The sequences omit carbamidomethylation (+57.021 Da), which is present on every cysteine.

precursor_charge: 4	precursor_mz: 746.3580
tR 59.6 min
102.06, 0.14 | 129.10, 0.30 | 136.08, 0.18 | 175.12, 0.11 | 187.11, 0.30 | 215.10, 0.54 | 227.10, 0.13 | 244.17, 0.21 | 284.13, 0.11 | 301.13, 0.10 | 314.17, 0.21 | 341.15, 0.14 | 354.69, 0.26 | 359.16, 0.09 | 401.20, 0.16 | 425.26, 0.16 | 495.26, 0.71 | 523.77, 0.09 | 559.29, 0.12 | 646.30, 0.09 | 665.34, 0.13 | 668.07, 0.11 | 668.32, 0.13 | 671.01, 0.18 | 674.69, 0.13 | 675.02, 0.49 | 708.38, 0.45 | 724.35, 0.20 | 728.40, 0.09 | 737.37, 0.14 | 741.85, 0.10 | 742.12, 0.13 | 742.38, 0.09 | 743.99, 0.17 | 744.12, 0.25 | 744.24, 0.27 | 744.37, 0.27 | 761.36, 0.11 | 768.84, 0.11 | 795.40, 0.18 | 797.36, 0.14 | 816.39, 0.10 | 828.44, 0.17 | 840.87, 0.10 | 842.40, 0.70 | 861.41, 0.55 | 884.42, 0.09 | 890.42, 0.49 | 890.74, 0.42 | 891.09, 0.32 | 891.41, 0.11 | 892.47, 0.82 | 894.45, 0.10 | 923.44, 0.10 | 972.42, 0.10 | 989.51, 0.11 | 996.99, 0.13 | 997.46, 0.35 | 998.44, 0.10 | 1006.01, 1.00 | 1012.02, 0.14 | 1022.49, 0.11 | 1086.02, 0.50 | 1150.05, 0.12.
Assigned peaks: 175.12 (y1 +R), 425.26 (y3 +HL), 708.38 (y6 +PAD), 354.69 (y6++), 892.47 (y8 +PS), 495.26 (y9++ +P), 523.77 (y10++ +G), 559.29 (y11++ +A), 665.34 (y13++ +PD), 828.44 (y16++ +GRL), 1006.01 (y19++ +PEE), 671.01 (y19+++), 1086.02 (y20++ +C), 724.35 (y20+++), 1150.05 (y21++ +Q), 842.40 (y23+++ +PE), 861.41 (y24+++ +G), 890.42 (y25+++ +S), 668.07 (y25++++), 923.44 (y26+++ +V), 215.10 (b2 +VD), 314.17 (b3 +V), 401.20 (b4 +S), 997.46 (b19++), 996.99 (y19-H2O++), 187.11 (a2), 741.85 (precursor-H2O++++), 227.10 (internal PE), 284.13 (internal GPE), 341.15 (internal PDAG), 359.16 (internal DVSG), 102.06 (E immonium), 668.32 (y25++++ isotope)
Peptide: VDVSGPEQCPEEGRLPDAGPPSPADHLR
ID confidence: 0.99
Chemical formula: C125H196N38O45S
Mass error: +3.1 ppm
Backbone bonds with an ion: 16 of 27
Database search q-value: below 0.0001
Neutral mass: 2981.403 Da
Stretches of unproven order: V1-D2, P6-E7, P10-E12, G13-L15, P16-D17, P21-S22, P23-D25, H26-L27

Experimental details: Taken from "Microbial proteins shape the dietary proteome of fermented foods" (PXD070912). Experimental condition: material: tempeh; extract: SDS lysate, S-Trap tryptic peptides. Enzyme used for proteolysis: trypsin. The measurements used Orbitrap Exploris 480 as the mass spectrometer and HCD for fragmentation.